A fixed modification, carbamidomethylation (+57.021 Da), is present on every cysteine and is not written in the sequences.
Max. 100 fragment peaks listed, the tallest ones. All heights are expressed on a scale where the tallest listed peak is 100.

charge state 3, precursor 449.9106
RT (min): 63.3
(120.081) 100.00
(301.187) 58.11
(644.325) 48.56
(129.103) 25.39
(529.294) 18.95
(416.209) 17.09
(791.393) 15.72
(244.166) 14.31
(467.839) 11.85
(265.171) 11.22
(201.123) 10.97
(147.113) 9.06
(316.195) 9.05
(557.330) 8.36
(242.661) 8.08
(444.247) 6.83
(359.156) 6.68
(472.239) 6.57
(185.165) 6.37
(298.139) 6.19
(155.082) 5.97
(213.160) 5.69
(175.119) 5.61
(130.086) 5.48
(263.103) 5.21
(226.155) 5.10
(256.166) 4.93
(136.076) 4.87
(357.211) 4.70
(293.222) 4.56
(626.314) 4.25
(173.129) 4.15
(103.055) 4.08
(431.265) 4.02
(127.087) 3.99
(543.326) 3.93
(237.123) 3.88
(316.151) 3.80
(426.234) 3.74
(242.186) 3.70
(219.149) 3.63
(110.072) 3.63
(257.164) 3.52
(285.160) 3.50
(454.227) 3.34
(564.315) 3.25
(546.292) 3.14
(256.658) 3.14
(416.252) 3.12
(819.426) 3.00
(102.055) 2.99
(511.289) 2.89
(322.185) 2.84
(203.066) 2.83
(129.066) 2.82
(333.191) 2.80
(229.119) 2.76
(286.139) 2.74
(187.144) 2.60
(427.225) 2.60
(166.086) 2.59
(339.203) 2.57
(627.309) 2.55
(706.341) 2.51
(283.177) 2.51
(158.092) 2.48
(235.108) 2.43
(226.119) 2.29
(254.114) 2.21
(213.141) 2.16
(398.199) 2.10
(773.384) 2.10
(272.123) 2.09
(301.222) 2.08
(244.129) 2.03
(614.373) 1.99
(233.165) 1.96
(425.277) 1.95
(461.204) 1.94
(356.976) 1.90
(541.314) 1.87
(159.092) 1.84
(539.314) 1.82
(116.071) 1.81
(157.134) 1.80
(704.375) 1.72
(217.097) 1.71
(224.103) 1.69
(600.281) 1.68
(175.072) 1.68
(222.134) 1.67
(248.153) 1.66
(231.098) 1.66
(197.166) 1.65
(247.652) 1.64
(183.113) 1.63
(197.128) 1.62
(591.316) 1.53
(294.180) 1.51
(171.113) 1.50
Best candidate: LKDSLFDLDGPK
Match confidence: 99%
Alternatives: none found
Share of listed intensity explained: 68%
Bonds covered: 10 of 11
Source protein: PHD finger protein 23 (PHF23, Q9BUL5)
Protein positions: 133-144
Species: Homo sapiens
Stretches of unproven order: L1-K2
Explained peaks: 120.081 = F immonium, 127.087 = int(GP-CO), 129.103 = y1-H2O, 130.086 = y1-NH3, 147.113 = y1, 155.082 = int(GP), 173.129 = int(SL-CO), 175.072 = int(DS-CO), 183.113 = int(SL-H2O), 201.123 = int(SL), 203.066 = int(DS), 226.155 = y2-H2O, 229.119 = int(DL), 235.108 = int(FD-CO), 242.186 = b2, 244.129 = int(KD), 244.166 = y2, 263.103 = int(FD), 283.177 = y3-H2O, 286.139 = int(LDG), 298.139 = int(DSL-H2O), 301.187 = y3, 316.151 = int(DSL), 339.203 = b3-H2O, 357.211 = b3, 398.199 = y4-H2O, 416.209 = y4, 416.252 = a4, 426.234 = b4-H2O, 444.247 = b4, 511.289 = y5-H2O, 529.294 = y5, 539.314 = b5-H2O, 557.330 = b5, 626.314 = y6-H2O, 644.325 = y6, 773.384 = y7-H2O, 791.393 = y7, 819.426 = b7

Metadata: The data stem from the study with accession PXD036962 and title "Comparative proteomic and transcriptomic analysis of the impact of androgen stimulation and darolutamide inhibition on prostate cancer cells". Sample species: Homo sapiens. Recorded for this sample: strain: VCaP; material: prostate cancer cell line. The proteins underwent trypsin digestion. Which instrument and fragmentation? Q Exactive Plus and HCD.